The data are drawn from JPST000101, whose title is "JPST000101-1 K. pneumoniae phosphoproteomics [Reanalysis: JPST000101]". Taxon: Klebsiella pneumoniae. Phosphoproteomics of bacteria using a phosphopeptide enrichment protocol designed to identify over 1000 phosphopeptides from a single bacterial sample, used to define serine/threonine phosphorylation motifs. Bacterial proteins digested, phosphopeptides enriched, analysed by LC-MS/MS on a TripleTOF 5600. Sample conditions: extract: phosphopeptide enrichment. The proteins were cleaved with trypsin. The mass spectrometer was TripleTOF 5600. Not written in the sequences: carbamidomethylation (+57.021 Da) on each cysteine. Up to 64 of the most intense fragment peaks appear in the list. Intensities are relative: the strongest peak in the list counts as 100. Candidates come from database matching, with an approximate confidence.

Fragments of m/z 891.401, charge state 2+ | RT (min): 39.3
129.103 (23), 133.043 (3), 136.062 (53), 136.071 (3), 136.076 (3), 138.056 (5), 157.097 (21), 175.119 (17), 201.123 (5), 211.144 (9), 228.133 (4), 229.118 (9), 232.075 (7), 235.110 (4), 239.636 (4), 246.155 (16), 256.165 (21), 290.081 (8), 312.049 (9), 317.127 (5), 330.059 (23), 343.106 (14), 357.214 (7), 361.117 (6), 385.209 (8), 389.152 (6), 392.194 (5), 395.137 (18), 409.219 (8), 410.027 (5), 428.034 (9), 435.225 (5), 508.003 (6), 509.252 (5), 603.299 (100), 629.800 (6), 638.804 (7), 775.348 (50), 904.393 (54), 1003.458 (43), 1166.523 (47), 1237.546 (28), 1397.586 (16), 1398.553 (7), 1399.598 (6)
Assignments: 603.299 y5; 904.393 y8; 775.348 y7; 1166.523 y10; 1003.458 y9; 1237.546 y11; 129.103 a2; 157.097 b2; 256.165 b3; 395.137 internal-CAY; 175.119 y1; 1397.586 y12; 246.155 y2; 343.106 internal-ECA-H2O; 229.118 internal-VE; 290.081 internal-EC; 409.219 y3; 385.209 b4; 232.075 internal-CA; 357.214 a4; 361.117 internal-ECA; 392.194 y3-NH3; 201.123 internal-VE-CO; 235.110 internal-AY; 133.043 imm. C(cam); 136.076 imm. Y
Rank 1: GVVECAYVEGDGHYAR
Confidence: 0.99
Modified residues: only the fixed ones | Chemical formula: C76H112N22O26S | Intensity explained: 75% | Bonds covered: 12 of 15 | Organism: Klebsiella pneumoniae | Neutral mass: 1780.787 Da | Order not fixed by the main ion series: G1-V2, G10-D11, G12-H13